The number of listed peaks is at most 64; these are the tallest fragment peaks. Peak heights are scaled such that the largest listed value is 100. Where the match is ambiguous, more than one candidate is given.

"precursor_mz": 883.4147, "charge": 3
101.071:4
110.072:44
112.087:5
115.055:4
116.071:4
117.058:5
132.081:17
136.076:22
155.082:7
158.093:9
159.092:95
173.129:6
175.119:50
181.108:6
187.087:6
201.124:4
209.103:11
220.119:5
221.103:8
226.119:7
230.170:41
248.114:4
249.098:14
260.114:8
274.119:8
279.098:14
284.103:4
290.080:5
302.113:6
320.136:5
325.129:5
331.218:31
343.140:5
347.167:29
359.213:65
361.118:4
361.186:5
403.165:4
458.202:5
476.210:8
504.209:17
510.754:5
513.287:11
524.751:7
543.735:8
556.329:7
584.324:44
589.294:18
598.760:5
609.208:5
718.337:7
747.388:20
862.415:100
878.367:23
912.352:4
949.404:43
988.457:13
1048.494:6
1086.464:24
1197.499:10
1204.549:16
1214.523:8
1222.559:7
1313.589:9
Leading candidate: (tmt)-EPGAYDWSSIVQHAC(cam)ELEGDR (99%)
Modifications: a TMT 6/10/11-plex tag on the N-terminus and carbamidomethylation on C15; Formula: C111[13C]4H171N30[15N]O39S; Mass error: +1.8 ppm; Bond coverage: 17 of 20; From protein: Indolethylamine N-methyltransferase (Inmt, P40936); Observed mass: 2647.222 Da
Peak labels:
101.071:4 = immonium Q
110.072:44 = immonium H
112.087:5 = immonium R-NH3
115.055:4 = ?
116.071:4 = ?
117.058:5 = ?
132.081:17 = ?
136.076:22 = immonium Y
155.082:7 = internal PG
158.093:9 = y1-NH3
159.092:95 = immonium W
173.129:6 = internal SI-CO
175.119:50 = y1
181.108:6 = internal HA-CO
187.087:6 = ?
201.124:4 = internal SI
209.103:11 = internal HA
220.119:5 = ?
221.103:8 = ?
226.119:7 = internal PGA
230.170:41 = cleaved tag
248.114:4 = ?
249.098:14 = ?
260.114:8 = ?
274.119:8 = internal WS
279.098:14 = internal YD
284.103:4 = ?
290.080:5 = internal C(cam)E
302.113:6 = internal DW
320.136:5 = ?
325.129:5 = ?
331.218:31 = a1
343.140:5 = ?
347.167:29 = y3
359.213:65 = b1
361.118:4 = internal AC(cam)E
361.186:5 = ?
403.165:4 = internal C(cam)EL
458.202:5 = y4-H2O
476.210:8 = y4
504.209:17 = internal PGAYD
510.754:5 = ?
513.287:11 = b3
524.751:7 = ?
543.735:8 = y9²⁺
556.329:7 = a4
584.324:44 = b4
589.294:18 = y5
598.760:5 = y10-H2O²⁺
609.208:5 = ?
718.337:7 = y6
747.388:20 = b5
862.415:100 = b6
878.367:23 = y7
912.352:4 = ?
949.404:43 = y8
988.457:13 = ?
1048.494:6 = b7
1086.464:24 = y9
1197.499:10 = y10-NH3
1204.549:16 = b9-H2O
1214.523:8 = y10
1222.559:7 = b9
1313.589:9 = y11

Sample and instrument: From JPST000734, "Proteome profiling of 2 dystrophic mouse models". The origin of the sample is Mus musculus. Experimental condition: strain: C57BL/6 background; material: tibialis anterior muscle; health: mixed: healthy and Duchenne muscular dystrophy models; time: 16 weeks of age; multiplexed genotypes: wild type, mdx, mdx52 (3 mice each); fraction: IEF fraction 23. The peptides result from digestion with trypsin. For these measurements the instrument was Q Exactive and fragmentation was done by HCD.